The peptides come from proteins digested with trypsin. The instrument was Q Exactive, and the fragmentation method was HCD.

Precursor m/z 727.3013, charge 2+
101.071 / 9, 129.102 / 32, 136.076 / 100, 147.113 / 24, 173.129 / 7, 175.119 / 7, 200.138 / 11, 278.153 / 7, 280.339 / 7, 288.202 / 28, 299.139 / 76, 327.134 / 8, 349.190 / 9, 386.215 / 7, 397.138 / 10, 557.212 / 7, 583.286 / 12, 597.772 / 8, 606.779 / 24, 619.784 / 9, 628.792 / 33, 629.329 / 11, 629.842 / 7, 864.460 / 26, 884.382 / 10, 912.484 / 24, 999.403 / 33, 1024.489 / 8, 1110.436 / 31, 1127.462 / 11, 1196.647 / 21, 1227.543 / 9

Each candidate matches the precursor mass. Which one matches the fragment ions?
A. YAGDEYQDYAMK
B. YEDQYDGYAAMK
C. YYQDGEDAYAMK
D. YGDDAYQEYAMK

Choice C (YYQDGEDAYAMK). b and y ion matches: 3 for A, 4 for B, 8 for C and 3 for D.

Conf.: confident, 99%
Assignments: 101.07 -> immonium Q, 129.10 -> y1-H2O, 136.08 -> immonium Y, 147.11 -> y1, 278.15 -> y2, 299.14 -> a2, 327.13 -> b2, 349.19 -> y3, 583.29 -> y5, 884.38 -> y8, 999.40 -> y9, 1110.44 -> y10-NH3, 1127.46 -> y10